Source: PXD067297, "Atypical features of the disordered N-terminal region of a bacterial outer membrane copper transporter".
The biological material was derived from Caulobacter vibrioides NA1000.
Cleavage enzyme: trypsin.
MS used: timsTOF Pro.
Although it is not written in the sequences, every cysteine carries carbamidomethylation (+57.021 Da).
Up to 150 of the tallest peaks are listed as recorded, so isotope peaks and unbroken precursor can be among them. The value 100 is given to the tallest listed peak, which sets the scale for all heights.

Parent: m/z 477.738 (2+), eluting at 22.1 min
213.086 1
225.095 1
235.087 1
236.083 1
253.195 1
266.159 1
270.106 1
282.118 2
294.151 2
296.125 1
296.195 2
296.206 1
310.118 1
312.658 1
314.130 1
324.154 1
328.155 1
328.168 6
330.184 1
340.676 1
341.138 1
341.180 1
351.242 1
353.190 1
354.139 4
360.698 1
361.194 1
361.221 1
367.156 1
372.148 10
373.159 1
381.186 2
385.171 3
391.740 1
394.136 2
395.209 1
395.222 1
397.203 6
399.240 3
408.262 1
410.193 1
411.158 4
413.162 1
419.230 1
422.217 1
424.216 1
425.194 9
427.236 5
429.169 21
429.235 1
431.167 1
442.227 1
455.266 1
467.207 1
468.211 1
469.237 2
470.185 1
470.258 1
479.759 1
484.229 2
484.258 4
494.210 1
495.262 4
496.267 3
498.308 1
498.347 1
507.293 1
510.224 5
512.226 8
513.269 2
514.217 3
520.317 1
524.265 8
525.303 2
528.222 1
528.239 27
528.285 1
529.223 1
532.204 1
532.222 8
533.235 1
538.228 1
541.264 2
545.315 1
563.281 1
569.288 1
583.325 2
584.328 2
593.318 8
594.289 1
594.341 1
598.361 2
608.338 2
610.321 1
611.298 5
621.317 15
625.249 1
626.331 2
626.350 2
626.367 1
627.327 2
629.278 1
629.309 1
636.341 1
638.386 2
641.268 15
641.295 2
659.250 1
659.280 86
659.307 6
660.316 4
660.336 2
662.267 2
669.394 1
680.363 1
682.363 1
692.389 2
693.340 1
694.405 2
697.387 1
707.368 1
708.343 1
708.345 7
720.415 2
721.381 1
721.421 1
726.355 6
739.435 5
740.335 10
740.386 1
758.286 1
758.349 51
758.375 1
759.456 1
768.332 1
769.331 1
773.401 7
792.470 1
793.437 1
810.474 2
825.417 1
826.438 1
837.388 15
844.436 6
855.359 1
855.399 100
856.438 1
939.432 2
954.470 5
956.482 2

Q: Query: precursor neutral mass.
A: 953.461 Da; that is (m/z − 1.00728) times 2.

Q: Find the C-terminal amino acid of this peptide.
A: Glutamate, E.

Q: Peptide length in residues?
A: 9 residues long.

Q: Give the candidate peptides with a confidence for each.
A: VPVMVGHSE
Probability: 99%
Other possibilities: -

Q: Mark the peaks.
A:
ion	m/z
internal HS	225.10
internal GHS	282.12
b3	296.20
internal PVM	328.17
internal VMV	330.18
y3-H2O	354.14
b7++	360.70
y3	372.15
internal VGHS	381.19
b8-H2O++	395.21
a4	399.24
y4-H2O	411.16
internal MVGH	425.19
b4	427.24
y4	429.17
internal PVMVG	484.26
y5-H2O	510.22
y5	528.24
b6	583.33
b6 isotope	584.33
internal PVMVGH	621.32
y6-H2O	641.27
y6	659.28
y7-H2O	740.34
y7	758.35
y8-H2O	837.39
y8	855.40
precursor	954.47

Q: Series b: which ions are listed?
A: b3, b4, b6 and b7.